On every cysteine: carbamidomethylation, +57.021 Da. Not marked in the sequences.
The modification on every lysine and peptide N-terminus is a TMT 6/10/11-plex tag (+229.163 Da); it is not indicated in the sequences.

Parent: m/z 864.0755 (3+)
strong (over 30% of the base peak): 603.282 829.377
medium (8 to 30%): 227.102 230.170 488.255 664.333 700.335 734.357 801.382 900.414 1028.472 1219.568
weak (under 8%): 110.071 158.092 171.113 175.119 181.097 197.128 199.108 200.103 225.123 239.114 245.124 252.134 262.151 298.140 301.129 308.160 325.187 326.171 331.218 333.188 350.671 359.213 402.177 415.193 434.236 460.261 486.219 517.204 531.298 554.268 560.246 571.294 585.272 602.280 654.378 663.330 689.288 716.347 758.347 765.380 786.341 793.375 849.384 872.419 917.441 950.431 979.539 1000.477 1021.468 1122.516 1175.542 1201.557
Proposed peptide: EEDPEAQLTEPTATDYHTASR
Confidence: 0.99
Molecular formula: C106[13C]4H169N28[15N]O43
Theoretical neutral mass: 2589.2034 Da
Precursor mass error: +0.5 ppm
Intensity explained: 85%
Bond coverage: 18 of 20
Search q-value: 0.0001
Residues whose order the peaks leave open: L8-E10
Fragment ions:
m/z 603.282: b3
m/z 829.377: b5
m/z 734.357: y6
m/z 900.414: b6
m/z 1219.568: y11
m/z 801.382: a5
m/z 700.335: b4
m/z 1028.472: b7
m/z 230.170: tag ion
m/z 488.255: b2
m/z 227.102: int PE
m/z 359.213: b1
m/z 872.419: y16-H2O++
m/z 301.129: int YH
m/z 434.236: y4
m/z 571.294: y5
m/z 1021.468: y9
m/z 199.108: int PT
m/z 585.272: b3-H2O
m/z 950.431: y8
m/z 175.119: y1
m/z 1122.516: y10
m/z 200.103: int AQ
m/z 110.071: H immonium
m/z 1000.477: a7
m/z 239.114: int HT
m/z 181.097: int PT-H2O
m/z 849.384: y7
m/z 333.188: y3
m/z 460.261: a2
m/z 486.219: int PTATD
m/z 331.218: a1
m/z 171.113: int PT-CO
m/z 1201.557: y11-H2O
m/z 402.177: int YHT
m/z 298.140: int PEA
m/z 716.347: y6-H2O
m/z 554.268: y5-NH3
m/z 262.151: y2
m/z 245.124: y2-NH3
m/z 158.092: y1-NH3
m/z 517.204: int TDYH

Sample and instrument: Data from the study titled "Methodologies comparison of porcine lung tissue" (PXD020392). This sample is of Sus scrofa domesticus origin. The study compares lung proteomes of control pigs and pigs that breathed hydrogen sulfide, using this as a test case for MS2, SPS-MS3 and real-time-search MS3 acquisition of TMT-labelled peptides. All conditions are pooled in one TMT 11-plex, so each run holds a mix of control and H2S samples and differs only in acquisition method. Digest: trypsin. Acquisition: HCD on Orbitrap Fusion Lumos.